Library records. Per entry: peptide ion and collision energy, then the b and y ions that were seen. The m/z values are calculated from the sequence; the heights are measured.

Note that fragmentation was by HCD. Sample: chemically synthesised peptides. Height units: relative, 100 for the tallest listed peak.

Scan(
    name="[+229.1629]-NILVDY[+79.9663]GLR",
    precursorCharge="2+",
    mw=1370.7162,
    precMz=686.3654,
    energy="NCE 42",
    mz=[175.12, 288.20, 344.21, 345.22, 457.30, 570.38, 588.25, 669.45, 703.28, 784.48, 802.35, 915.43, 1027.51, 1028.52, 1084.53],
    h=[93, 10, 100, 15, 68, 53, 88, 21, 10, 43, 10, 13, 4, 9, 7],
    label=["y1", "y2", "b1", "y3", "b2", "b3", "y4", "b4", "y5", "b5", "y6", "y7", "b6", "y8", "b7"]
)

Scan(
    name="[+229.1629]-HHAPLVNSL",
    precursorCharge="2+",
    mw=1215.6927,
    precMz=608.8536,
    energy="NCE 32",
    mz=[110.07, 132.10, 219.13, 333.18, 336.69, 367.23, 393.23, 432.25, 442.77, 499.79, 504.29, 543.31, 575.33, 642.38, 672.38, 713.42, 785.46, 850.48, 884.53, 998.57],
    h=[4, 3, 12, 6, 27, 15, 64, 2, 29, 33, 35, 14, 100, 15, 3, 2, 15, 1, 14, 3],
    label=["Imm-H", "y1", "y2", "y3", "b4²⁺", "b1", "b5²⁺", "y4", "b6²⁺", "b7²⁺", "b2", "b8²⁺", "b3", "y6", "b4", "y7", "b5", "y8", "b6", "b7"]
)

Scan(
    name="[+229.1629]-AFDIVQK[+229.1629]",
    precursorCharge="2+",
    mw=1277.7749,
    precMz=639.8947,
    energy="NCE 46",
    mz=[301.21, 376.28, 448.28, 504.33, 563.30, 603.40, 676.39, 716.49, 775.46, 831.51],
    h=[28, 15, 10, 11, 100, 6, 12, 3, 4, 1],
    label=["b1", "y1", "b2", "y2", "b3", "y3", "b4", "y4", "b5", "y5"]
)

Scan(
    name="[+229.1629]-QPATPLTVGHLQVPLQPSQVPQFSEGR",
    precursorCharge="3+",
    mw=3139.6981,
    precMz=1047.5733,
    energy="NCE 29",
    mz=[120.08, 175.12, 232.14, 358.23, 448.22, 595.28, 616.35, 627.37, 672.90, 736.92, 785.40, 786.46, 820.39, 837.50, 891.53, 919.46, 938.55, 955.56, 1037.62, 1094.64, 1111.63, 1161.16, 1231.61, 1359.67, 1392.25, 1569.80, 1668.87, 1796.93, 1910.01],
    h=[3, 5, 5, 25, 4, 3, 48, 16, 37, 100, 4, 60, 31, 6, 5, 6, 10, 12, 15, 30, 4, 4, 54, 6, 6, 97, 13, 9, 5],
    label=["Imm-F", "y1", "y2", "b1", "y4", "y5", "b10²⁺", "b4", "b11²⁺", "b12²⁺", "y14²⁺", "b13²⁺", "y7", "b6", "b15²⁺", "y8", "b7", "b16²⁺", "b8", "b9", "b19²⁺", "b20²⁺", "y11", "y12", "y26²⁺", "y14", "y15", "y16", "y17"]
)

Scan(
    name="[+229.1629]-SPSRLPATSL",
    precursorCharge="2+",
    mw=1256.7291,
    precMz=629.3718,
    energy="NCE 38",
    mz=[132.10, 219.13, 317.20, 320.18, 385.74, 391.22, 434.27, 469.78, 471.27, 488.27, 520.31, 563.82, 601.36, 657.39, 770.47, 867.52, 941.54, 1039.61],
    h=[17, 38, 100, 12, 15, 1, 5, 12, 3, 24, 18, 19, 4, 7, 2, 46, 31, 2],
    label=["y1", "y2", "b1", "y3", "b5²⁺", "y4", "b6²⁺", "b7²⁺", "y9²⁺", "y5", "b8²⁺", "b9²⁺", "y6", "b4", "b5", "b6", "y9", "b8"]
)

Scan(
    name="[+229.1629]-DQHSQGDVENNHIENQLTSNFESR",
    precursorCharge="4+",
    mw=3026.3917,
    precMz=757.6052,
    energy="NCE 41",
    mz=[175.12, 262.15, 305.66, 345.20, 349.18, 391.19, 413.21, 441.72, 473.26, 499.23, 530.91, 538.26, 548.76, 610.31, 611.62, 613.29, 649.63, 652.30, 670.31, 692.32, 697.35, 727.33, 739.34, 795.86, 825.41, 840.38, 852.40, 882.43, 916.92, 953.47, 973.94, 997.45, 1037.97, 1081.53, 1096.52, 1195.57, 1225.56, 1324.61, 1339.61, 1437.70, 1453.65, 1574.76],
    h=[22, 44, 33, 74, 25, 6, 16, 14, 100, 99, 6, 11, 27, 41, 2, 32, 3, 14, 26, 1, 20, 23, 31, 7, 8, 43, 3, 3, 2, 21, 2, 16, 1, 8, 5, 18, 4, 26, 3, 9, 4, 1],
    label=["y1", "y2", "b3²⁺", "b1", "b4²⁺", "y3", "b5²⁺", "b6²⁺", "b2", "b7²⁺", "b12³⁺", "y4", "b8²⁺", "b3", "b14³⁺", "b9²⁺", "b15³⁺", "y5", "b10²⁺", "b16³⁺", "b4", "b11²⁺", "y6", "b12²⁺", "b5", "y7", "b13²⁺", "b6", "b14²⁺", "y8", "b15²⁺", "b7", "b16²⁺", "y9", "b8", "y10", "b9", "y11", "b10", "y12", "b11", "y13"]
)

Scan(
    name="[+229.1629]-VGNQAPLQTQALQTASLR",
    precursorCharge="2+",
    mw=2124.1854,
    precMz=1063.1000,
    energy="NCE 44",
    mz=[175.12, 288.20, 329.24, 375.24, 386.26, 446.27, 500.30, 547.32, 628.36, 675.38, 699.40, 788.46, 796.45, 859.50, 909.54, 987.56, 1037.59, 1088.61, 1138.64, 1216.66, 1266.70, 1329.75, 1337.74, 1426.80, 1497.84],
    h=[60, 10, 62, 11, 38, 16, 92, 13, 100, 7, 88, 10, 8, 13, 17, 8, 12, 11, 5, 7, 5, 4, 3, 23, 6],
    label=["y1", "y2", "b1", "y3", "b2", "y4", "b3", "y5", "b4", "y6", "b5", "y7", "b6", "y8", "b7", "y9", "b8", "y10", "b9", "y11", "b10", "y12", "b11", "y13", "y14"]
)

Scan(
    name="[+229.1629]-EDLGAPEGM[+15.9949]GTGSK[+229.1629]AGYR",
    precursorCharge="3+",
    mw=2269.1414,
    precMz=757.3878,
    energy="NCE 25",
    mz=[175.12, 359.21, 395.20, 466.24, 474.24, 484.28, 534.80, 563.31, 587.32, 644.35, 665.34, 715.38, 778.39, 813.91, 842.42, 898.96, 902.96, 938.48, 941.48, 956.48, 967.55, 1048.52],
    h=[18, 14, 4, 6, 83, 7, 3, 11, 17, 10, 89, 58, 47, 14, 29, 100, 11, 8, 44, 19, 8, 24],
    label=["y1", "b1", "y3", "y4", "b2", "y7²⁺", "y8²⁺", "y9²⁺", "b3", "b4", "y11²⁺", "b5", "y13²⁺", "y14²⁺", "y15²⁺", "y16²⁺", "b14²⁺", "b15²⁺", "b7", "y17²⁺", "y7", "b17²⁺"]
)

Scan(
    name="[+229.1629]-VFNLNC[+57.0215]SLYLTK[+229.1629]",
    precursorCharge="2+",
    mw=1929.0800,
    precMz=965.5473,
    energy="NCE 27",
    mz=[329.24, 376.28, 476.31, 477.32, 590.35, 590.41, 703.43, 753.47, 801.43, 817.48, 866.55, 953.59, 977.51, 1064.54, 1113.62, 1177.62, 1227.66, 1340.69, 1453.77, 1454.79, 1601.86],
    h=[100, 68, 45, 74, 19, 33, 38, 35, 3, 24, 11, 20, 14, 9, 15, 16, 21, 21, 12, 16, 16],
    label=["b1", "y1", "b2", "y2", "b3", "y3", "b4", "y4", "y11²⁺", "b5", "y5", "y6", "b6", "b7", "y7", "b8", "y8", "b9", "b10", "y10", "y11"]
)

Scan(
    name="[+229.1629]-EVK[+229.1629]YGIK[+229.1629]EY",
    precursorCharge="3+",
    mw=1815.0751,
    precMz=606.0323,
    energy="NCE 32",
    mz=[182.08, 359.21, 408.27, 458.28, 489.80, 518.32, 574.86, 668.38, 679.91, 729.44, 781.47, 815.54, 838.49, 1001.55, 1148.71],
    h=[6, 59, 49, 30, 39, 39, 43, 64, 64, 100, 19, 7, 59, 49, 9],
    label=["y1", "b1", "b3²⁺", "b2", "b4²⁺", "b5²⁺", "b6²⁺", "y3", "y7²⁺", "y8²⁺", "y4", "b3", "y5", "y6", "b6"]
)

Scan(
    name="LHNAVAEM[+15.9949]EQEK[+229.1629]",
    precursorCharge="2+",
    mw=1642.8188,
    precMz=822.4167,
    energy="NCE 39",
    mz=[251.15, 365.19, 376.28, 436.23, 505.32, 535.30, 606.34, 633.38, 762.42, 765.87, 909.45, 1038.50, 1109.53, 1279.64, 1393.68],
    h=[100, 45, 28, 33, 15, 18, 6, 18, 18, 5, 4, 6, 14, 7, 5],
    label=["b2", "b3", "y1", "b4", "y2", "b5", "b6", "y3", "y4", "y11²⁺", "y5", "y6", "y7", "y9", "y10"]
)

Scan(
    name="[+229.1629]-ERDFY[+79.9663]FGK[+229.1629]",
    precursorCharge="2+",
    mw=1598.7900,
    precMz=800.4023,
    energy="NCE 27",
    mz=[359.21, 376.28, 433.30, 515.31, 580.37, 621.30, 630.34, 777.41, 823.40, 970.46, 1020.44, 1085.49, 1167.51, 1241.59],
    h=[25, 28, 24, 45, 17, 70, 100, 32, 12, 72, 9, 27, 8, 12],
    label=["b1", "y1", "y2", "b2", "y3", "y7²⁺", "b3", "b4", "y4", "y5", "b5", "y6", "b6", "y7"]
)

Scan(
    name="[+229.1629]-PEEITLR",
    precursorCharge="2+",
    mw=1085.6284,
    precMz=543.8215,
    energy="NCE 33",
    mz=[175.12, 288.20, 389.25, 456.27, 502.33, 585.31, 631.38, 698.39, 760.42, 799.44, 912.52],
    h=[100, 7, 3, 17, 25, 33, 13, 18, 3, 28, 17],
    label=["y1", "y2", "y3", "b2", "y4", "b3", "y5", "b4", "y6", "b5", "b6"]
)

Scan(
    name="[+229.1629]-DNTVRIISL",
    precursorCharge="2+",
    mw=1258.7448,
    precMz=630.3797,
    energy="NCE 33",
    mz=[132.10, 219.13, 332.22, 345.20, 408.23, 445.30, 459.24, 464.77, 521.32, 560.29, 564.83, 601.40, 659.36, 700.47, 801.52, 815.46, 915.56, 1041.63],
    h=[8, 54, 8, 70, 100, 2, 15, 35, 74, 43, 67, 9, 25, 9, 8, 2, 39, 3],
    label=["y1", "y2", "y3", "b1", "b5²⁺", "y4", "b2", "b6²⁺", "b7²⁺", "b3", "b8²⁺", "y5", "b4", "y6", "y7", "b5", "y8", "b7"]
)